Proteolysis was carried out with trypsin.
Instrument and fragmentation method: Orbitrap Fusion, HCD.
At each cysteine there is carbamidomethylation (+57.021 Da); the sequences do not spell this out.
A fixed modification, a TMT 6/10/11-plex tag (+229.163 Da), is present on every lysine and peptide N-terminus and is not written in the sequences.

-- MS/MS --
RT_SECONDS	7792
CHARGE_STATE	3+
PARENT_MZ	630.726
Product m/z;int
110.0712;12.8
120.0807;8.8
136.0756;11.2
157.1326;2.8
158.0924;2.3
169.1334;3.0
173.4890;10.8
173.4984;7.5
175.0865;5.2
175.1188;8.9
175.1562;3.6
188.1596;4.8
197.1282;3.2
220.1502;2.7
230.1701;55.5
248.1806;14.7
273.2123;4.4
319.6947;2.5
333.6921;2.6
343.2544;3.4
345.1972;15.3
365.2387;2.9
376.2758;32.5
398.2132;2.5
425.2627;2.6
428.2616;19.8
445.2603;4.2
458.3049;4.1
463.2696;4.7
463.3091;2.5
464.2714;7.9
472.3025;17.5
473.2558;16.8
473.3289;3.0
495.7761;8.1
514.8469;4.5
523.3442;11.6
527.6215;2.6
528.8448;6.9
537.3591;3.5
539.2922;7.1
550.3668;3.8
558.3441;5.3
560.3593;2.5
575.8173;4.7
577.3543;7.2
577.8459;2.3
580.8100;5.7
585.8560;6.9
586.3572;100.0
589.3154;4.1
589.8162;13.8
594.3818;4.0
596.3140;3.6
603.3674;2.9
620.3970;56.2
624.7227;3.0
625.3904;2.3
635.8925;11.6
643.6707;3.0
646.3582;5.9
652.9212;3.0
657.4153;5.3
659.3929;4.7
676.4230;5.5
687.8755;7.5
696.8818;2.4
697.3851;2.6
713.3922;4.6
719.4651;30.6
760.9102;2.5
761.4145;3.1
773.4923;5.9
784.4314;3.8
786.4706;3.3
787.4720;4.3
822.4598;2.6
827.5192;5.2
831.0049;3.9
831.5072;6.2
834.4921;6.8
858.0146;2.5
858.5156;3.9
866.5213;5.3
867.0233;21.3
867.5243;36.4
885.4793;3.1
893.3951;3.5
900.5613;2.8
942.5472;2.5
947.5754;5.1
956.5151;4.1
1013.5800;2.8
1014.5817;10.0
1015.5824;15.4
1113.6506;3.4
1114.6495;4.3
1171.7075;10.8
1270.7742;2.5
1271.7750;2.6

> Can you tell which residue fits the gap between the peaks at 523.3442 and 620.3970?
Delta = 97.0528; match: proline (P) (residue mass 97.0528).

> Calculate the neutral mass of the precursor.
Take the m/z, subtract 1.00728, multiply what remains by 3, and you get 1889.156 Da.

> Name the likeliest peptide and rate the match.
DQLKIDVPFK - 0.99

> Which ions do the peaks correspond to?
120.0807 is Imm-F, 169.1334 is internal VP-CO, 197.1282 is internal VP, 230.1701 is intact tag, 345.1972 is b1, 376.2758 is y1, 445.2603 is a2, 472.3025 is b4++, 473.2558 is b2, 523.3442 is y2, 528.8448 is b5++, 558.3441 is a3, 577.3543 is b6-H2O++, 577.8459 is b6-NH3++, 586.3572 is b6++, 603.3674 is y3-NH3, 620.3970 is y3, 624.7227 is precursor-H2O+++, 635.8925 is b7++, 652.9212 is y7++, 719.4651 is y4, 773.4923 is y9++, 834.4921 is y5, 947.5754 is y6, 1171.7075 is b6, 1270.7742 is b7, 1271.7750 is b7 M+1

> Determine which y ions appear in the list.
y1, y2, y3, y4, y5, y6, y7 and y9.